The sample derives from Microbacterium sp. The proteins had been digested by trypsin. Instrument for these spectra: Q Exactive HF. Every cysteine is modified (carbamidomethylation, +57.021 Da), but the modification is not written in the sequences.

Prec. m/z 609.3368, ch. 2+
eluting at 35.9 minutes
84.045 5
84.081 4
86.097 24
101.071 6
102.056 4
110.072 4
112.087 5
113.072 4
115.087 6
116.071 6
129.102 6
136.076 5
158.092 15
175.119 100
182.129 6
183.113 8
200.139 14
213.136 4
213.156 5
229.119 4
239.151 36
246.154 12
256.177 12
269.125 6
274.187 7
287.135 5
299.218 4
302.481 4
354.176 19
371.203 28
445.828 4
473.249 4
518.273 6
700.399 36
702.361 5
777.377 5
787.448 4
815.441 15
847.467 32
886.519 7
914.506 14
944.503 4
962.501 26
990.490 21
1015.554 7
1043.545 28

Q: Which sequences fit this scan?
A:
1) VRDFPSLVER | 99%

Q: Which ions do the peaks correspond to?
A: 84.045 -> immonium E-H2O, 86.097 -> immonium L/I, 102.056 -> immonium E, 112.087 -> immonium R-NH3, 158.092 -> y1-NH3, 175.119 -> y1, 229.119 -> VE internal, 239.151 -> b2-NH3, 256.177 -> b2, 287.135 -> y2-NH3, 354.176 -> b3-NH3, 371.203 -> b3, 518.273 -> b4, 700.399 -> y6, 702.361 -> b6, 787.448 -> a7, 815.441 -> b7, 847.467 -> y7, 886.519 -> a8, 914.506 -> b8, 962.501 -> y8, 1015.554 -> a9, 1043.545 -> b9